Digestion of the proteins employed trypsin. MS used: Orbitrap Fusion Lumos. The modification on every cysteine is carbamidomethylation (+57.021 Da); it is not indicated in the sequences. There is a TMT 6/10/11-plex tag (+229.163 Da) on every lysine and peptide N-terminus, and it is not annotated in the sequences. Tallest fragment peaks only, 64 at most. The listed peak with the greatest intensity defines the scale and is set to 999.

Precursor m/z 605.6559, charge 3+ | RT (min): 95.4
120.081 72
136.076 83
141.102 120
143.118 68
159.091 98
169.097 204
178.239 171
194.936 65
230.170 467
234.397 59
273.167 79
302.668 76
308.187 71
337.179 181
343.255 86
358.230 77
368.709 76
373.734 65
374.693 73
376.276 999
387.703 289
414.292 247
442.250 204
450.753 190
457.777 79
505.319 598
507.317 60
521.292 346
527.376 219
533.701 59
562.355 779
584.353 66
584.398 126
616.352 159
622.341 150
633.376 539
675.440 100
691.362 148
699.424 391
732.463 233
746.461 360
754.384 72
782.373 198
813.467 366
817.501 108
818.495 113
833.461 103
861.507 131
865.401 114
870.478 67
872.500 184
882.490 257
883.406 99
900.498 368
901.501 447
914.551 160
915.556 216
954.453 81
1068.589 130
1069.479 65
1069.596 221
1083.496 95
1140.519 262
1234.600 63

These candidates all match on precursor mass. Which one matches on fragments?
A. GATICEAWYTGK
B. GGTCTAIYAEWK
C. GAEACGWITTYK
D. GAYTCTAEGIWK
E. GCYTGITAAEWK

The answer is D. Matched b and y ions per candidate: 3 for A, 2 for B, 2 for C, 13 for D and 3 for E.

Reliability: 0.99
Peaks accounted for: 376.276 [y1], 562.355 [y2], 675.440 [y3], 732.463 [y4], 861.507 [y5], 358.230 [b2], 521.292 [b3], 622.341 [b4], 782.373 [b5], 883.406 [b6], 954.453 [b7], 1083.496 [b8], 1140.519 [b9], 273.167 [y2-NH3++], 865.401 [b6-H2O], 136.076 [Y immonium], 159.091 [W immonium], 230.170 [whole tag]
Likely interfering peptide: LALGDNSPALQEK (3+), giving 414.292 [b2], 505.319 [y2], 527.376 [b3], 584.398 [b4], 633.376 [y3], 699.424 [b5], 746.461 [y4], 813.467 [b6], 817.501 [y5], 900.498 [b7], 914.551 [y6], 1068.589 [b9]